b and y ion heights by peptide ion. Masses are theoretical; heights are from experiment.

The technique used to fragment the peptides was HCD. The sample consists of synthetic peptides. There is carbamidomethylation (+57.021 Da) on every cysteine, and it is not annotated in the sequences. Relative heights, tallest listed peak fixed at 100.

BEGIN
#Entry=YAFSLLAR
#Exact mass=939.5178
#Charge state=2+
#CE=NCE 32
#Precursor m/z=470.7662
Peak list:
• 175.1190 (11) "y1"
• 235.1077 (35) "b2"
• 246.1561 (5) "y2"
• 353.7159 (1) "y6 2+"
• 359.2401 (13) "y3"
• 382.1761 (1) "b3"
• 472.3242 (19) "y4"
• 559.3562 (55) "y5"
• 706.4246 (100) "y6"
• 777.4617 (41) "y7"
END

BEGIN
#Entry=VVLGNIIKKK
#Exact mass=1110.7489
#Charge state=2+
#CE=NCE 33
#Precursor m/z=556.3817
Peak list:
• 147.1128 (11) "y1"
• 199.1441 (59) "b2"
• 275.2078 (13) "y2"
• 312.2282 (3) "b3"
• 369.2496 (2) "b4"
• 372.2605 (3) "y6 2+"
• 400.7713 (7) "y7 2+"
• 403.3027 (18) "y3"
• 457.3133 (41) "y8 2+"
• 483.3289 (4) "b9 2+"
• 506.8475 (19) "y9 2+"
• 516.3868 (15) "y4"
• 596.3766 (4) "b6"
• 629.4709 (6) "y5"
• 743.5138 (9) "y6"
• 800.5353 (57) "y7"
• 913.6193 (100) "y8"
• 965.6506 (3) "b9"
• 1012.6877 (9) "y9"
END

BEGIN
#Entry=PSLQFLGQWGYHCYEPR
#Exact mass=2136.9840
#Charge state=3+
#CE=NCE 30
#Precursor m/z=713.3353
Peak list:
• 175.1190 (9) "y1"
• 185.0921 (43) "b2"
• 272.1717 (100) "y2"
• 298.1761 (16) "b3"
• 401.2143 (7) "y3"
• 426.2347 (22) "b4"
• 431.1872 (13) "y6 2+"
• 512.7189 (4) "y7 2+"
• 541.2296 (12) "y8 2+"
• 564.2776 (14) "y4"
• 573.3031 (9) "b5"
• 634.2693 (23) "y9 2+"
• 686.3872 (5) "b6"
• 698.2986 (3) "y10 2+"
• 724.3083 (38) "y5"
• 726.8093 (50) "y11 2+"
• 783.3513 (33) "y12 2+"
• 856.8856 (44) "y13 2+"
• 861.3672 (37) "y6"
• 871.4672 (4) "b8"
• 920.9149 (12) "y14 2+"
• 977.4568 (11) "y15 2+"
• 1020.9729 (12) "y16 2+"
• 1024.4305 (14) "y7"
• 1081.4520 (43) "y8"
• 1114.5680 (2) "b10"
• 1267.5312 (25) "y9"
• 1395.5898 (4) "y10"
• 1452.6113 (19) "y11"
• 1565.6954 (4) "y12"
• 1712.7638 (1) "y13"
END

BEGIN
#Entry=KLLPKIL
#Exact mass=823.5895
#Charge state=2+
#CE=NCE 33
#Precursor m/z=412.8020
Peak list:
• 132.1019 (30) "y1"
• 242.1863 (22) "b2"
• 245.1860 (30) "y2"
• 355.2704 (46) "b3"
• 373.2809 (19) "y3"
• 452.3231 (59) "b4"
• 470.3337 (100) "y4"
• 580.4181 (46) "b5"
• 583.4178 (43) "y5"
• 693.5021 (14) "b6"
• 696.5018 (8) "y6"
END

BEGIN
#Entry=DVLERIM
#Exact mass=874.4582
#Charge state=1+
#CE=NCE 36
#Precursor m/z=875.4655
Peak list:
• 150.0583 (6) "y1"
• 215.1026 (52) "b2"
• 263.1424 (7) "y2"
• 328.1867 (39) "b3"
• 419.2435 (45) "y3"
• 457.2293 (14) "b4"
• 548.2861 (6) "y4"
• 613.3304 (70) "b5"
• 661.3702 (9) "y5"
• 726.4145 (16) "b6"
• 760.4386 (100) "y6"
END

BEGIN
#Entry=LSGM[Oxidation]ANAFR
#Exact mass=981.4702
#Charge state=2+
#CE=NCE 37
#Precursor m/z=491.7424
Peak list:
• 175.1190 (36) "y1"
• 201.1234 (17) "b2"
• 258.1448 (10) "b3"
• 322.1874 (17) "y2"
• 363.1736 (3) "y6 2+"
• 393.2245 (24) "y3"
• 507.2674 (46) "y4"
• 578.3045 (100) "y5"
• 725.3399 (7) "y6"
• 782.3614 (21) "y7"
• 869.3934 (29) "y8"
END

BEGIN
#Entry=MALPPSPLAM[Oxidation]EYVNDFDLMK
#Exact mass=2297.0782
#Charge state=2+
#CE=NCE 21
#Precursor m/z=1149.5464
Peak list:
• 203.0849 (2) "b2"
• 316.1689 (2) "b3"
• 413.2217 (1) "b4"
• 597.3065 (3) "b6"
• 991.9655 (100) "y17 2+"
• 1048.5076 (9) "y18 2+"
• 1701.7863 (2) "y14"
• 1885.8711 (2) "y16"
END

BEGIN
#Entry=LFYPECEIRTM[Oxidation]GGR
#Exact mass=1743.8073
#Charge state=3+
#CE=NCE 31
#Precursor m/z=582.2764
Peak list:
• 175.1190 (3) "y1"
• 261.1598 (36) "b2"
• 403.7187 (4) "y7 2+"
• 424.2231 (2) "b3"
• 468.2400 (2) "y8 2+"
• 548.2553 (7) "y9 2+"
• 612.7766 (9) "y10 2+"
• 661.3030 (100) "y11 2+"
• 742.8347 (57) "y12 2+"
• 816.3689 (13) "y13 2+"
END

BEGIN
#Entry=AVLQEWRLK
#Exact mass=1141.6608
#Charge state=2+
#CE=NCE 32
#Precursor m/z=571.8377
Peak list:
• 147.1128 (9) "y1"
• 171.1128 (66) "b2"
• 260.1969 (7) "y2"
• 284.1969 (14) "b3"
• 412.2554 (3) "b4"
• 416.2980 (12) "y3"
• 430.2429 (20) "y6 2+"
• 442.2429 (3) "b7 2+"
• 486.7849 (100) "y7 2+"
• 536.3191 (16) "y8 2+"
• 541.2980 (4) "b5"
• 602.3773 (49) "y4"
• 731.4199 (70) "y5"
• 859.4785 (80) "y6"
• 883.4785 (7) "b7"
• 972.5625 (73) "y7"
• 996.5625 (4) "b8"
• 1071.6310 (2) "y8"
END